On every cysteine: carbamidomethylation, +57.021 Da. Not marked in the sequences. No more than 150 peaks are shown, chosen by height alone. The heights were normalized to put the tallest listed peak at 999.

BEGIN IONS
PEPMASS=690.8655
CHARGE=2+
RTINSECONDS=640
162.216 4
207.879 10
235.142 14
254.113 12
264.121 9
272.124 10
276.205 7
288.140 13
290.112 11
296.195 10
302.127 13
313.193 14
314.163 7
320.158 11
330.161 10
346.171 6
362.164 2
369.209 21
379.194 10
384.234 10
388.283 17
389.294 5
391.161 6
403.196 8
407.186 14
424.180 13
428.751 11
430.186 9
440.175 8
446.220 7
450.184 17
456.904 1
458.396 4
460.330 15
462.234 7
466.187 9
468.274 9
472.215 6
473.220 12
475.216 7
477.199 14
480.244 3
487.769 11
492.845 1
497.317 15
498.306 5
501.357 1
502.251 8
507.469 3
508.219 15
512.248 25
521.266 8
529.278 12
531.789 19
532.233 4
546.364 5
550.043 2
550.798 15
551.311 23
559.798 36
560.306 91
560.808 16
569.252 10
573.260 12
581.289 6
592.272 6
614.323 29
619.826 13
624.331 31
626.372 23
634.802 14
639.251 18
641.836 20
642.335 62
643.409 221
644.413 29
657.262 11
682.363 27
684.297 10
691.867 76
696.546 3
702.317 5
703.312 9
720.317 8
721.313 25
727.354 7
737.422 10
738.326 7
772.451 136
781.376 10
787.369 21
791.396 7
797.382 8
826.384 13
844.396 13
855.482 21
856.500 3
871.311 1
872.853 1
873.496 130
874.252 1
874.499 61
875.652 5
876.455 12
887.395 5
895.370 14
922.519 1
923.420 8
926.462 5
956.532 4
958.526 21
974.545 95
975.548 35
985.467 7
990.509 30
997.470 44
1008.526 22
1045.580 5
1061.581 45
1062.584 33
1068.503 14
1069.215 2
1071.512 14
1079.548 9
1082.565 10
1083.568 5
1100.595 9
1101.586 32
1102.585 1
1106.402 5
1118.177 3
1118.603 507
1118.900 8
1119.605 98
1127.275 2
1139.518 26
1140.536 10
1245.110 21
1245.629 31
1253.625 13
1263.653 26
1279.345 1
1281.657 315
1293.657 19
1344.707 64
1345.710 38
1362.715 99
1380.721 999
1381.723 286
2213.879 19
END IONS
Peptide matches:
  VYGSTTEPSALKK - secure, 99%
PTMs: none; Chemical formula: C61H101N15O21; Monoisotopic mass: 1379.7296 Da; Precursor error: -9.6 ppm; Matched intensity: 65%; Protein: Large ribosomal subunit protein uL4 C-terminal domain-containing protein (PDIGIT_LOCUS6252, A0A9W4XLS6); Species: Periconia digitata; Observed mass: 1379.716 Da; Order taken from the database: P8-K13
Labelled peaks: precursor 1380.721, y11 1118.603, y12 1281.657, precursor M+1 1381.723, y6 643.409, y7 772.451, y8 873.496, y11 M+1 1119.605, y9 974.545, y8 M+1 874.499, y10 1061.581, y11(2+) 559.798, y9 M+1 975.548, y10 M+1 1062.584, y6 M+1 644.413, y12-18 1263.653, y8-18 855.482, internal-PSAL 369.209, y11-18(2+) 550.798, b4 407.186, a2 235.142, b3 320.158, a4 379.194, y11-18 1100.595, b7-18 720.317, b7 738.326, y9-18 956.532

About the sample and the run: Species sampled: Periconia digitata. Conditions of this sample: strain: Y3 (CNCM I-4278); material: mycelium. Protease used: trypsin. Instrument: timsTOF Pro.